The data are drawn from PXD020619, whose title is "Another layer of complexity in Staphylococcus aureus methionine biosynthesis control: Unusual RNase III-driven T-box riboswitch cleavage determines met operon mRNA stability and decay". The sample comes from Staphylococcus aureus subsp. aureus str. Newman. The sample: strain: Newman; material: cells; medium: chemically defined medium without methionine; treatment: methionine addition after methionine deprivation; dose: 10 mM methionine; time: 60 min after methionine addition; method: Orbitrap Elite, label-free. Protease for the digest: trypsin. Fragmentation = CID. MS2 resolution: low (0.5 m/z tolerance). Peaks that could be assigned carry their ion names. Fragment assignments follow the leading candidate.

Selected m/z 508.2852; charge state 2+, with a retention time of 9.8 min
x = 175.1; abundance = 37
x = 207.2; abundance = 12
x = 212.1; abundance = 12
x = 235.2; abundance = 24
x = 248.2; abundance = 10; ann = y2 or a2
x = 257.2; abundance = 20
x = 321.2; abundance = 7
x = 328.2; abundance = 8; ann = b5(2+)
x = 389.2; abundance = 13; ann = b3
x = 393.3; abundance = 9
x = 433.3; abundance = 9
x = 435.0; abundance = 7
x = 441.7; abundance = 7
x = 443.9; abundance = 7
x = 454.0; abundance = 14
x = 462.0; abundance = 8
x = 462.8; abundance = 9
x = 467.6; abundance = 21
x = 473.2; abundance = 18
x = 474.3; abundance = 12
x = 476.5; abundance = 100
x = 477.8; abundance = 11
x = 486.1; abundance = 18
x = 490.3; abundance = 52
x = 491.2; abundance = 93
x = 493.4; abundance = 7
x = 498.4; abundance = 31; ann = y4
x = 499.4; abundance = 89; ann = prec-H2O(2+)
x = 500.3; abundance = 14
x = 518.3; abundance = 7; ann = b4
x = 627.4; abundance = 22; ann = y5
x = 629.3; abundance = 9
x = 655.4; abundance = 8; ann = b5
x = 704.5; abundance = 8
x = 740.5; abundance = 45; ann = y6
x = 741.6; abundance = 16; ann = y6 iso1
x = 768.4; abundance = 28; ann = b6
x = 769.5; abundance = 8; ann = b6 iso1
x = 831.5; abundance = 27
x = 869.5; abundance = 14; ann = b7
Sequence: M(+15.99)KLEHITK
Confidence: high, 99%
Other possibilities: n/a
PTMs: oxidation on M1
Elemental formula: C44H78N12O13S
Calculated mass: 1014.5532 Da
Backbone bonds with an ion: 6 of 7
Protein's organism: Staphylococcus aureus
Observed mass: 1014.556 Da
Residues whose order the peaks leave open: M1-K2